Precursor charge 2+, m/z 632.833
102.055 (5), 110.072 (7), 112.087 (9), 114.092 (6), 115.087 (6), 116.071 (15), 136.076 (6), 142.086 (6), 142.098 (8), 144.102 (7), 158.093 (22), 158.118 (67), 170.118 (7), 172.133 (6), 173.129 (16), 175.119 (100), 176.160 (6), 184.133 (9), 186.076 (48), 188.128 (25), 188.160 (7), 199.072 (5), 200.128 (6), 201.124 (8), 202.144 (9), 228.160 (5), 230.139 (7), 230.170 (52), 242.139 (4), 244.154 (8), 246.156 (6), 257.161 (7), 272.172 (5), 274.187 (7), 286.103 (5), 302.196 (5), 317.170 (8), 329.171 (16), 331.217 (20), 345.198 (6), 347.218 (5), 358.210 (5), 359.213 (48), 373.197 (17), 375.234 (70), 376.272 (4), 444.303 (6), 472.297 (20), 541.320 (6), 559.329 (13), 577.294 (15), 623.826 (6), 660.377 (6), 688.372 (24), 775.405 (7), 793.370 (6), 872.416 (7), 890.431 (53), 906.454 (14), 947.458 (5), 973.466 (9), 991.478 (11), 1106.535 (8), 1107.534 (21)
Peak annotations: 175.12 is y1 +R, 274.19 is y2 +V, 375.23 is y3 +T, 577.29 is y5 +SN(deam), 793.37 is y7 +SE, 906.45 is y8 +L, 359.21 is b1 +(tmt)-E, 472.30 is b2 +L, 559.33 is b3 +S, 688.37 is b4 +E, 775.41 is b5 +S, 890.43 is b6 +N(deam), 991.48 is b7 +T, 158.09 is y1-NH3, 257.16 is y2-NH3, 358.21 is y3-NH3, 541.32 is b3-H2O, 872.42 is b6-H2O, 973.47 is b7-H2O, 331.22 is a1, 444.30 is a2, 660.38 is a4, 623.83 is precursor-H2O++, 173.13 is int LS-CO, 201.12 is int LS, 102.06 is imm E, 112.09 is imm R-NH3, 230.17 is tag ion
Peptide call: (tmt)-ELSESN(deam)TVR (99%)
PTMs: a TMT 6/10/11-plex tag on the N-terminus and deamidation on N6 | Chemical formula: C49[13C]4H90N13[15N]O21 | Explained intensity: 59% | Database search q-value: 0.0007 | From protein: Titin (Ttn, A2ASS6) | Residues: 4665-4673 | Organism: Mus musculus | Stretches of unproven order: none

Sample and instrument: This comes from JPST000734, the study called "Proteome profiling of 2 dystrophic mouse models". In terms of species, the sample is from Mus musculus. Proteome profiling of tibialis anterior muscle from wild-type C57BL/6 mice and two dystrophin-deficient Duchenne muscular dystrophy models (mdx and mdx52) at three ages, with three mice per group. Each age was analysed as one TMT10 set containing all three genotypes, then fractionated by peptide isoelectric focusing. Proteolytic enzyme: trypsin. How were the spectra acquired? On Q Exactive, using HCD.